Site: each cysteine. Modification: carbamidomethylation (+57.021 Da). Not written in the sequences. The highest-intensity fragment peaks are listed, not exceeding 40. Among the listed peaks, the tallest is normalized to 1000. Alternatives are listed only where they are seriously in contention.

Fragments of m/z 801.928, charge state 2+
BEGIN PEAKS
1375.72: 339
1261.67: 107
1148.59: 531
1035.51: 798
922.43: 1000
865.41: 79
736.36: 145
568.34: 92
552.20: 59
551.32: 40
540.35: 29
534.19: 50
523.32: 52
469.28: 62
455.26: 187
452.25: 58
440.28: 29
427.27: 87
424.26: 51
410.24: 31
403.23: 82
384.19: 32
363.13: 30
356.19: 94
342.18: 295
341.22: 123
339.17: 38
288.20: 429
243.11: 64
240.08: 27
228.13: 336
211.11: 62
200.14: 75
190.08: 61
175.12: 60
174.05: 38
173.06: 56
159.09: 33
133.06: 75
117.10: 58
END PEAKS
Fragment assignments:
m/z 922.43: y8
m/z 1035.51: y9
m/z 1148.59: y10
m/z 288.20: y2
m/z 1375.72: y12
m/z 228.13: b2
m/z 342.18: b3
m/z 455.26: b4
m/z 736.36: y6
m/z 341.22: int NLL
m/z 1261.67: y11
m/z 356.19: int QNL
m/z 568.34: b5
m/z 427.27: a4
m/z 403.23: y3
m/z 865.41: y7
m/z 200.14: a2
m/z 243.11: int QN
m/z 469.28: int QNLL
m/z 211.11: b2-17
m/z 175.12: y1
m/z 551.32: b5-17
m/z 540.35: a5
Call: VQNLLIGEAFDDLR, confident
Formula: C71H115N19O23
Matched intensity: 87%
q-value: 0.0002
Protein's organism: Flavobacterium johnsoniae
Measured neutral mass: 1601.841 Da

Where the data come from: The sample was prepared from Flavobacterium johnsoniae. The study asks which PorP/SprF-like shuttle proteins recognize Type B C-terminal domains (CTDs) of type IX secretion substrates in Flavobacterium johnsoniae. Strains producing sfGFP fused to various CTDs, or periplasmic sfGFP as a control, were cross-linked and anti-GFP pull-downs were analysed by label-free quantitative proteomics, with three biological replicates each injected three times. Sample details: strain: CJ1827 (streptomycin-resistant derivative of ATCC 17061); material: cell lysate; medium: Casitone Yeast Extract (CYE); extract: anti-GFP co-immunoprecipitation after DSSO cross-linking. Digestion protease: trypsin. Data were collected on Q Exactive Plus. The software merged each recognised isotope cluster into one peak at charge 1.